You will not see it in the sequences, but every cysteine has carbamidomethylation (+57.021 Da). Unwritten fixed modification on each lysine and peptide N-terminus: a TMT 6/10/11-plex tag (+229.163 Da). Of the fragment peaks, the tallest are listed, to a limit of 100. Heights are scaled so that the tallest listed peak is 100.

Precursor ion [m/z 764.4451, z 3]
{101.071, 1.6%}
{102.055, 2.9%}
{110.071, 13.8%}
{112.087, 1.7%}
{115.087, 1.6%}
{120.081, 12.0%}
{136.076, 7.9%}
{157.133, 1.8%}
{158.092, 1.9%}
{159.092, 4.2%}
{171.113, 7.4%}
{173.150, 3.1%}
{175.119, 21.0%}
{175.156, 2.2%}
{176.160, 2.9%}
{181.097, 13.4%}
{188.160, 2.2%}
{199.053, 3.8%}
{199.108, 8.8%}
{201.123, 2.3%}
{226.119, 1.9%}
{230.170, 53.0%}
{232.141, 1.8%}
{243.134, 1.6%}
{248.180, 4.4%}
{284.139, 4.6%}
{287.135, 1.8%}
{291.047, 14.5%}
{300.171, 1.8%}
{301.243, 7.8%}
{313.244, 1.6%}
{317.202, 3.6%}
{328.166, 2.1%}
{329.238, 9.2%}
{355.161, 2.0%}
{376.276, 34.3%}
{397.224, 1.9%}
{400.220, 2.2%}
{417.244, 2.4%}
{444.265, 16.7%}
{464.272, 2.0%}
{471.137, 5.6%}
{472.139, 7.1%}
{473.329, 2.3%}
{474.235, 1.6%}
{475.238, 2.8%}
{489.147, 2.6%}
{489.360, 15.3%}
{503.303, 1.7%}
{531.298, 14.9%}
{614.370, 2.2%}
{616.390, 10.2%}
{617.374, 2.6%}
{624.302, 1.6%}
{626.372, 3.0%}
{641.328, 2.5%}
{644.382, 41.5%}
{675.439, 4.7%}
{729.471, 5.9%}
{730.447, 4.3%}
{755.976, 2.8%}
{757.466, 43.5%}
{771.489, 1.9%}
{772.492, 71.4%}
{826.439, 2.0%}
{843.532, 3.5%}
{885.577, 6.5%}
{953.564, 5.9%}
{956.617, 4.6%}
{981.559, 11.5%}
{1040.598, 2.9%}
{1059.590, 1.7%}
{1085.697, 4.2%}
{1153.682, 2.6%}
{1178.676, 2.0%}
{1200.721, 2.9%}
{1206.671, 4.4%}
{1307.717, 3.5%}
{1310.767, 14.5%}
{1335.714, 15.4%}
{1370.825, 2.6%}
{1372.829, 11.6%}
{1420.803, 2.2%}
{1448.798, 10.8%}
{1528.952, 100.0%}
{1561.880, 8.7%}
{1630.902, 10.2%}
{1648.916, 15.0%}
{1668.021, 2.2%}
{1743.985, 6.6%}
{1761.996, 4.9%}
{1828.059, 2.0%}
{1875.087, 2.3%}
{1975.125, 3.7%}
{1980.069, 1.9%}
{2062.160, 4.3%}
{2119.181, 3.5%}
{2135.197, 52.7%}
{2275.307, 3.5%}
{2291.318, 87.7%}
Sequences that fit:
#1 SFCKPQELLSLIIER (0.50)
#2 SFCKPQELLSLLIER (0.50)
The sequence fits with Ile and with Leu.
Neutral mass: 2290.313 Da
Assignments (first sequence): 2291.318: precursor; 230.170: intact tag; 175.119: y1; 1335.714: b7; 1648.916: b10; 531.298: b5-NH3^2+; 1310.767: y11; 120.081: Imm-F; 981.559: b4; 1448.798: b8; 1630.902: b10-H2O; 1561.880: b9; 1743.985: b11-H2O; 953.564: a4; 1761.996: b11; 956.617: y8; 1206.671: b6; 730.447: y6; 1975.125: y14; 317.202: b1; 843.532: y7; 1307.717: a7; 102.055: Imm-E; 417.244: y3; 1875.087: b12; 400.220: y3-NH3; 1668.021: y12; 1420.803: a8; 464.272: b2; 1828.059: y13; 1178.676: a6; 158.092: y1-NH3; 287.135: y2-NH3; 112.087: Imm-R-NH3; 624.302: b3; 101.071: Imm-Q

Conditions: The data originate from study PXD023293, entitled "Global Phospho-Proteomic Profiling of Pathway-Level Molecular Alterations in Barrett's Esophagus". Sample organism: Homo sapiens. Sample details: material: esophageal biopsy; multiplexed: Barrett's esophagus, paired adjacent normal and non-Barrett's control biopsies. The proteins underwent trypsin digestion. The measurements were made on Q Exactive HF-X. Peaks come from MaxQuant's processed lists, in which most multiply charged fragments are given as 1+.